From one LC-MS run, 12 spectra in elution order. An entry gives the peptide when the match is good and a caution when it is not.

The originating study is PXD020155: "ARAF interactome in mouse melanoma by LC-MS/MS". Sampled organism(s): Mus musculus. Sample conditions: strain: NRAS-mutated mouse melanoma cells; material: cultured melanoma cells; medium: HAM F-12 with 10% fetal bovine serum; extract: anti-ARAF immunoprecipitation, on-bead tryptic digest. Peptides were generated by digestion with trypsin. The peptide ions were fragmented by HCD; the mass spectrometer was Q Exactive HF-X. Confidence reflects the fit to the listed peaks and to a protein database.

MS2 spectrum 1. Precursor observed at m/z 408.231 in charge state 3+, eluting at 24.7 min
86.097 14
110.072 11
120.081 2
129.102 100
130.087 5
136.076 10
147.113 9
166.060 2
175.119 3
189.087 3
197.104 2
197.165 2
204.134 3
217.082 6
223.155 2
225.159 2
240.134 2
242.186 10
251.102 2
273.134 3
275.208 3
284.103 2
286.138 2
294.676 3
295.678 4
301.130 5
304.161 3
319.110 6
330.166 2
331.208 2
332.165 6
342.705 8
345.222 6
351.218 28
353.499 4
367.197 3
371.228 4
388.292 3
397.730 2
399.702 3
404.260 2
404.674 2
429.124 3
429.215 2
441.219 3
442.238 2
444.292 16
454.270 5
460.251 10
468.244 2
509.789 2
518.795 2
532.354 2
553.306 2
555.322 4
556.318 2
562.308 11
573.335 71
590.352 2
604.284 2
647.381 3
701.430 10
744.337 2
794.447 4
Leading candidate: VSELFDKTRK
Probability: 0.90
Formula: C54H91N15O17
Calculated monoisotopic mass: 1221.6717 Da
Explained intensity: 36%
Protein's organism: Mus musculus
Neutral mass: 1221.671 Da
Order not shown by the fragments: T8-R9
Assignments: immonium L/I at 86.10; immonium F at 120.08; y1-H2O at 129.10; y1-NH3 at 130.09; y1 at 147.11; y6++ at 397.73; y3 at 404.26; y7++ at 454.27; y8-H2O++ at 509.79; y8++ at 518.80; y4 at 532.35; y9-H2O++ at 553.31; y9++ at 562.31; y5 at 647.38; y6 at 794.45

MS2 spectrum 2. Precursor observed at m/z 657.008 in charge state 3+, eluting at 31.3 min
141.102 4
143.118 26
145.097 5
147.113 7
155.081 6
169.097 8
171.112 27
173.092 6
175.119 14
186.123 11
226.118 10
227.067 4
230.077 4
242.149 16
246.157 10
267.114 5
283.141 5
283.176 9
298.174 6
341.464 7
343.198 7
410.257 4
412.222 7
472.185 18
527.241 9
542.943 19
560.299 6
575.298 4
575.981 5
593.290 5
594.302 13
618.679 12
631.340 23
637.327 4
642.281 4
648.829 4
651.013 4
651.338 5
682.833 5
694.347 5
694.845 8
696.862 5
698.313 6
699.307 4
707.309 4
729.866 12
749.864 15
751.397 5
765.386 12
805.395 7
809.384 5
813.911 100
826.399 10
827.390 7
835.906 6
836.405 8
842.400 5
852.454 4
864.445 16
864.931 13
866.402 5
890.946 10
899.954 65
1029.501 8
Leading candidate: AVATPAAAAAEEERQAREK
Probability: 0.90
Formula: C81H137N27O30
Calculated monoisotopic mass: 1968.0025 Da
Explained intensity: 46%
Protein's organism: Mus musculus
Neutral mass: 1968.002 Da
Order not shown by the fragments: A1-V2, A8-E18
Assignments: int. PA-CO at 141.10; a2 at 143.12; int. AT-CO at 145.10; y1 at 147.11; int. AT-H2O at 155.08; int. PA at 169.10; b2 at 171.11; int. AT at 173.09; b3 at 242.15; b4 at 343.20; y12++ at 694.35; y13++ at 729.87; y14++ at 765.39; y15-NH3++ at 805.40; y15++ at 813.91; y17-H2O++ at 890.95; y17++ at 899.95

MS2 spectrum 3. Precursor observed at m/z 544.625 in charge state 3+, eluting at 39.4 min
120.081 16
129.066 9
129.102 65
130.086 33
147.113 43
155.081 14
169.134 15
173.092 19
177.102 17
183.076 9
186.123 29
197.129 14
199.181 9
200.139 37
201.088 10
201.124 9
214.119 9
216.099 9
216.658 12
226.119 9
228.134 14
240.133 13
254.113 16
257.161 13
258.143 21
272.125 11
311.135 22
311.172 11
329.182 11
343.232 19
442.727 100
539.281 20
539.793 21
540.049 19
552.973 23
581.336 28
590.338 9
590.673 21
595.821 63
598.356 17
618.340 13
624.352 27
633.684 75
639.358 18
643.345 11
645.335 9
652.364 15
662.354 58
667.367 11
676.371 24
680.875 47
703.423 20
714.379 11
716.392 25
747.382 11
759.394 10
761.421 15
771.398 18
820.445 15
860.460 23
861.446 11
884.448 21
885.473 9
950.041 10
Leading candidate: EAAGLLDRSTSSTPVK
Probability: 0.99
Formula: C68H118N20O26
Calculated monoisotopic mass: 1630.8526 Da
Explained intensity: 31%
Protein's organism: Mus musculus
Neutral mass: 1630.853 Da
Order not shown by the fragments: E1-A2, D7-T10, S11-T13, P14-V15
Assignments: y1-H2O at 129.10; y1-NH3 at 130.09; y1 at 147.11; a2 at 173.09; b2-H2O at 183.08; b2 at 201.09; b3-H2O at 254.11; b3 at 272.13; b4-H2O at 311.14; y3 at 343.23; y10++ at 539.28; y11++ at 595.82; y6 at 618.34; y12++ at 652.36; y13++ at 680.88; y14++ at 716.39

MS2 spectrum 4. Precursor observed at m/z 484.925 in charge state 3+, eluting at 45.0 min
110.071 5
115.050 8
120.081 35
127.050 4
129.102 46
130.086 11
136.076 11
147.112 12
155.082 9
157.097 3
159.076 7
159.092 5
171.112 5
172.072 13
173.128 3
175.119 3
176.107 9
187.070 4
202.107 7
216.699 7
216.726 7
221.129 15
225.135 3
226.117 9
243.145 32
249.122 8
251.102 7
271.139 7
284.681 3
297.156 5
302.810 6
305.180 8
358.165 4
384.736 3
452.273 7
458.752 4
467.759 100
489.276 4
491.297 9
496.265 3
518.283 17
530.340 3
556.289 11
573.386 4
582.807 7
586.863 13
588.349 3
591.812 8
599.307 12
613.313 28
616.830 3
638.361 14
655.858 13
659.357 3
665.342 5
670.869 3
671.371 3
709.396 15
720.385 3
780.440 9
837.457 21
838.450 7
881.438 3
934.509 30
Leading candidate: GGGVFTPGAAFSRTK
Probability: 0.99
Formula: C65H101N19O19
Calculated monoisotopic mass: 1451.7521 Da
Explained intensity: 65%
Protein's organism: Mus musculus
Neutral mass: 1451.753 Da
Order not shown by the fragments: S12-T14
Assignments: b2 at 115.05; immonium F at 120.08; y1-H2O at 129.10; y1-NH3 at 130.09; y1 at 147.11; int. PG at 155.08; int. GV at 157.10; b3 at 172.07; int. FT-CO at 221.13; int. PGA at 226.12; a4 at 243.15; int. FT at 249.12; b4 at 271.14; int. PGAA at 297.16; y9-H2O++ at 458.75; y9++ at 467.76; y4 at 491.30; y10++ at 518.28; y11-H2O++ at 582.81; y11++ at 591.81; y5 at 638.36; y6 at 709.40; y7 at 780.44; y8 at 837.46; y9 at 934.51

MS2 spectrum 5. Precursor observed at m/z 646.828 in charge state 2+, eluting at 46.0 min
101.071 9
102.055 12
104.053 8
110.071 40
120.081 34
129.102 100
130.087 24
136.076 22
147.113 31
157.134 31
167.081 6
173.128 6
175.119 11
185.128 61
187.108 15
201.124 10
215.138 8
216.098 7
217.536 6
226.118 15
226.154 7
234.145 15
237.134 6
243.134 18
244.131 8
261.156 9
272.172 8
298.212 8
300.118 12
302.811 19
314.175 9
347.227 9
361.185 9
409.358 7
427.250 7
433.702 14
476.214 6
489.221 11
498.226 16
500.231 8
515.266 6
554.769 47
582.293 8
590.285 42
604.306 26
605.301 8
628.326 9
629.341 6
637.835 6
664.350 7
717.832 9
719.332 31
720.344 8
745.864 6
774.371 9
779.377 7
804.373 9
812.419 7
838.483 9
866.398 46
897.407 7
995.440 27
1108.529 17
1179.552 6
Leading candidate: IALEFDKDRAD
Probability: 0.99
Formula: C56H89N15O20
Calculated monoisotopic mass: 1291.6408 Da
Explained intensity: 47%
Protein's organism: Mus musculus
Neutral mass: 1291.641 Da
Order not shown by the fragments: R9-D11
Assignments: immonium E at 102.06; immonium F at 120.08; a2 at 157.13; b2 at 185.13; int. LE-CO at 215.14; int. LE at 243.13; int. DK at 244.13; b3 at 298.21; y3 at 361.19; b4 at 427.25; y7++ at 433.70; y4 at 476.21; y8-H2O++ at 489.22; y8++ at 498.23; y9++ at 554.77; y10++ at 590.29; y5 at 604.31; y6 at 719.33; y7 at 866.40; y8 at 995.44; y9 at 1108.53; y10 at 1179.55

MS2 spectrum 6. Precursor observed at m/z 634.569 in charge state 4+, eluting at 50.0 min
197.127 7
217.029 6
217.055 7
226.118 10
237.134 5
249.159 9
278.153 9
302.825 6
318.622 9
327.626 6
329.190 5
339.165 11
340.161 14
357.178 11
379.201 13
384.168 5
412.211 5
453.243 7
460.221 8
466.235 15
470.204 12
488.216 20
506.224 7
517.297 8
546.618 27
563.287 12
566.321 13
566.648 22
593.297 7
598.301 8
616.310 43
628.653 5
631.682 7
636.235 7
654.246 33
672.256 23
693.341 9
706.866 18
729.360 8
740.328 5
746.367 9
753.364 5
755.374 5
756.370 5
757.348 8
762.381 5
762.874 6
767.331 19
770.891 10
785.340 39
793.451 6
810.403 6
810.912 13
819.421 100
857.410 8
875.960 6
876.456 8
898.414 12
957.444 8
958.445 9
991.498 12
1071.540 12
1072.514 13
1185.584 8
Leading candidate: HSSDASSLLPQNILSQTSRHNDK
Probability: 0.90
Formula: C104H171N35O39
Calculated monoisotopic mass: 2534.2473 Da
Explained intensity: 53%
Protein's organism: Mus musculus
Neutral mass: 2534.247 Da
Order not shown by the fragments: H1-S7, N12-I13, S15-Q16, S18-K23
Assignments: int. PQ at 226.12; b7-H2O++ at 327.63; int. PQN at 340.16; b8-H2O++ at 384.17; int. LPQN at 453.24; y14+++ at 546.62; y10++ at 593.30; b7-H2O at 654.25; b7 at 672.26; y12++ at 706.87; y6 at 756.37; a8 at 757.35; y13-NH3++ at 762.38; b8-H2O at 767.33; y13++ at 770.89; b8 at 785.34; y14-H2O++ at 810.40; y14-NH3++ at 810.91; y14++ at 819.42; y7 at 857.41; y15++ at 875.96; y15++ isotope at 876.46; b9 at 898.41; b20-H2O++ at 1071.54; y9 at 1072.51; y10 at 1185.58

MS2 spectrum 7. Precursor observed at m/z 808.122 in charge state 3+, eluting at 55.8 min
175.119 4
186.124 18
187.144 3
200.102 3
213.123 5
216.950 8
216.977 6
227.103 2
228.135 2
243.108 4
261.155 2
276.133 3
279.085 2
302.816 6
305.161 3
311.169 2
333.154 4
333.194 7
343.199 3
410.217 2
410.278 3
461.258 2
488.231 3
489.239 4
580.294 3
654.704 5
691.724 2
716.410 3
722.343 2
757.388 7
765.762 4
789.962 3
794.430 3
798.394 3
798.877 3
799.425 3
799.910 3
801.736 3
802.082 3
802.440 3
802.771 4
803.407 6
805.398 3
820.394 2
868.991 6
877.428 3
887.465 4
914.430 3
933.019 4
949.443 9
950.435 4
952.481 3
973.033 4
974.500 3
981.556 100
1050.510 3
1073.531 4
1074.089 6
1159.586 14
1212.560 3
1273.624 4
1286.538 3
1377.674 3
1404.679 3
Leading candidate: GAFGKPQGTVARVHIGQVIMSIR
Probability: 0.90
Formula: C107H180N34O28S
Calculated monoisotopic mass: 2421.3427 Da
Explained intensity: 43%
Neutral mass: 2421.344 Da
Order not shown by the fragments: G1-F3, G8-T9, V10-I22
Assignments: y1 at 175.12; b3 at 276.13; a4 at 305.16; b4 at 333.15; b5 at 461.26; y4-NH3 at 489.24; y20+++ at 716.41; y14++ at 789.96; precursor-NH3+++ at 802.44; precursor-NH3+++ isotope at 802.77; y16++ at 868.99; y17++ at 933.02; y18-NH3++ at 973.03; y18++ at 981.56; y20++ at 1074.09

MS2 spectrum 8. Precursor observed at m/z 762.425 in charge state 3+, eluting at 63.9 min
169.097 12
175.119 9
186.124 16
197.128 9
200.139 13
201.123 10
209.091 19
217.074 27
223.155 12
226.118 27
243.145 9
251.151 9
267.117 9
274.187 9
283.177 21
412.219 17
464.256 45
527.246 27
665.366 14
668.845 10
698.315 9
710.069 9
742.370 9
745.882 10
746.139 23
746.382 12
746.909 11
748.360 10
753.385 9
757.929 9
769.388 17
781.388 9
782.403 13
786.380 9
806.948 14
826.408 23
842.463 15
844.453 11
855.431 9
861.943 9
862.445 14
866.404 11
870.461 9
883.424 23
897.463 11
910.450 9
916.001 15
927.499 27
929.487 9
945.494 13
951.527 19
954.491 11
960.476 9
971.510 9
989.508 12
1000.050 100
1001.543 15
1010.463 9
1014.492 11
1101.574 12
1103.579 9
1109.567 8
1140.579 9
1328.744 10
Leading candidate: SAKPAFAGQVDLDLLRSQQLK
Probability: 0.90
Formula: C101H169N29O31
Calculated monoisotopic mass: 2284.2539 Da
Explained intensity: 18%
Neutral mass: 2284.253 Da
Order not shown by the fragments: S1-K3, G8-V10, D11-K21
Assignments: y14++ at 806.95; y15++ at 842.46; y16++ at 916.00; y17++ at 951.53; y18++ at 1000.05; y11 at 1328.74

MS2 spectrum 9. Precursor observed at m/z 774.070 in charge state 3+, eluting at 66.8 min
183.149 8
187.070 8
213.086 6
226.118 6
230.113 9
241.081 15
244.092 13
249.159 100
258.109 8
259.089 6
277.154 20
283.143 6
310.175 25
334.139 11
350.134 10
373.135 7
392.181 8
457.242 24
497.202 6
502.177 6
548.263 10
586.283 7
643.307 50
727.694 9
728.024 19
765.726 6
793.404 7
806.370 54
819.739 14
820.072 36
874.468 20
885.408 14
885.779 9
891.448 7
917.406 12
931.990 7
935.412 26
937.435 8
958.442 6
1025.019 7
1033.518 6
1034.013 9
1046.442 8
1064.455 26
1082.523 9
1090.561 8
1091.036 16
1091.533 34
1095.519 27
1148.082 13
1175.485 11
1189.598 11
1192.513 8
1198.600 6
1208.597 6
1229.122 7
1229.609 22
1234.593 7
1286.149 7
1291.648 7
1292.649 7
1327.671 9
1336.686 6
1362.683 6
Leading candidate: GLTWDPVGKYIASQADDRSLK
Probability: 0.60
Neutral mass: 2319.188 Da
Assignments: y16++ at 874.47; y17++ at 931.99; y18++ at 1025.02; y10 at 1090.56

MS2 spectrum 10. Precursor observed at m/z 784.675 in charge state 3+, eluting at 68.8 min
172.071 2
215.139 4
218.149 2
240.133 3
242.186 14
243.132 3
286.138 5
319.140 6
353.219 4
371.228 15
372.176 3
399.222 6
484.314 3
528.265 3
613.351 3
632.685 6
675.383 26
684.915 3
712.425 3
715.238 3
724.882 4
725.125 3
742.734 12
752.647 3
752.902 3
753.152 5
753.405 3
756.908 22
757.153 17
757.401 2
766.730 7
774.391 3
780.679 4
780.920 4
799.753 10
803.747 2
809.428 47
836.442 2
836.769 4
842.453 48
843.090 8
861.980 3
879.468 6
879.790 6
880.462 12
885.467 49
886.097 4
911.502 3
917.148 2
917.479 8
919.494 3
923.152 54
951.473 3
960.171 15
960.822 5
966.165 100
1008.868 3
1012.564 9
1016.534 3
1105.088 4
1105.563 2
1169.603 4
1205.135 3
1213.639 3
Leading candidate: LDPEEEDDPFNNYEVQAEAK
Probability: 0.60
Neutral mass: 2351.003 Da
Assignments: y2 at 218.15; y7 at 774.39

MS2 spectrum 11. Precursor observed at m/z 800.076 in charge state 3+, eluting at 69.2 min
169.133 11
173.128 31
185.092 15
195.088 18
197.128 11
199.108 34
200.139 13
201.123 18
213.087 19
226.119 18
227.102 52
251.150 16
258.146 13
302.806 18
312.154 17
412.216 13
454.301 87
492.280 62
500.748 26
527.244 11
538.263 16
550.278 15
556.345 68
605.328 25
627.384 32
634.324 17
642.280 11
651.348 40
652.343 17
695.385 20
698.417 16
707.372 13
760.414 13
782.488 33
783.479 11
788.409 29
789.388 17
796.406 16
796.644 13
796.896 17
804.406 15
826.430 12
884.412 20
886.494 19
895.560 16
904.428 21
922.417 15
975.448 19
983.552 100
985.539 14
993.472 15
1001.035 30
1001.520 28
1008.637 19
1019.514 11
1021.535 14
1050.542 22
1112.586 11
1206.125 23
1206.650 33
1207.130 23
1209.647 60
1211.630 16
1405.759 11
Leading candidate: TVSFSAAEEAPVPEPSTAAPLQAK
Probability: 0.90
Formula: C106H168N26O37
Calculated monoisotopic mass: 2397.2064 Da
Explained intensity: 33%
Neutral mass: 2397.206 Da
Order not shown by the fragments: T1-V2, S3-E9, P11-V12, S16-T17, P20-K24
Assignments: a2 at 173.13; y2-H2O at 200.14; b2 at 201.12; y10++ at 492.28; y5 at 556.35; y12++ at 605.33; y6 at 627.38; y7 at 698.42; y9 at 886.49; b9 at 922.42; b10-H2O at 975.45; y10 at 983.55; y11 at 1112.59; y12 at 1209.65; y14 at 1405.76

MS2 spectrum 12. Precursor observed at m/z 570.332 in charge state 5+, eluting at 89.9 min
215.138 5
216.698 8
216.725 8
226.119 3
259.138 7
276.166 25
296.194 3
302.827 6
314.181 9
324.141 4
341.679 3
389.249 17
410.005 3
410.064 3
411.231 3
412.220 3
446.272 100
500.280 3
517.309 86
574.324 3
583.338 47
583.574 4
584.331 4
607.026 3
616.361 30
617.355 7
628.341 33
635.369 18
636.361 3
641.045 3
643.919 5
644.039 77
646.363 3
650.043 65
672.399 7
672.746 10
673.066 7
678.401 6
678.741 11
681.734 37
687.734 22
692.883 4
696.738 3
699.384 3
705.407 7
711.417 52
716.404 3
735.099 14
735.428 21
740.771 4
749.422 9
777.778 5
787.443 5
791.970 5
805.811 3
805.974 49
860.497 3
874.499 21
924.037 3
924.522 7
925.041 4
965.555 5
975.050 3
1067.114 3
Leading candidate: TLVRSLMNRAELLLHVTIAAQAGLTR
Probability: 0.99
Formula: C124H219N39O35S
Calculated monoisotopic mass: 2846.6277 Da
Explained intensity: 69%
Protein's organism: Mus musculus
Neutral mass: 2846.624 Da
Order not shown by the fragments: T1-L2, V3-L12, T25-R26
Assignments: b2 at 215.14; y2-NH3 at 259.14; y2 at 276.17; b3-H2O at 296.19; y6-H2O++ at 314.18; y3 at 389.25; y4 at 446.27; y5-NH3 at 500.28; y5 at 517.31; b15+++ at 583.34; b16+++ at 616.36; y6-NH3 at 628.34; b17+++ at 650.04; b18+++ at 687.73; b12++ at 692.88; y7-NH3 at 699.38; b19+++ at 711.42; y7 at 716.40; b20+++ at 735.10; b20+++ isotope at 735.43; b13++ at 749.42; b21+++ at 777.78; y8 at 787.44; b14++ at 805.97; b15++ at 874.50; b16++ at 924.04; b17-H2O++ at 965.56